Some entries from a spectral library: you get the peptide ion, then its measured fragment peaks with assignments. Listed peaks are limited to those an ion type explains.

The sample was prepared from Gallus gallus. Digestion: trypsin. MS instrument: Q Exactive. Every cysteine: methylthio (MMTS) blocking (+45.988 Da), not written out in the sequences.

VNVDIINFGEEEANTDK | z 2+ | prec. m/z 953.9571
120.081 11 imm. F
129.101 41 y1-H2O
147.113 14 y1
186.122 13 a2
197.093 11 b2-NH3
214.119 100 b2
229.117 10 int DI
313.188 14 b3
363.187 9 y3
411.188 11 b4-NH3
428.214 48 b4
442.230 25 int NVDI
477.233 14 y4
513.301 9 a5
524.277 8 b5-NH3
541.299 20 b5
548.267 20 y5
677.314 13 y6
806.348 12 y7
935.400 11 y8
992.415 54 y9
1139.484 40 y10
1236.496 12 y11-NH3
1253.527 65 y11
1366.609 52 y12
1594.712 19 y14
Estimated probability: 0.99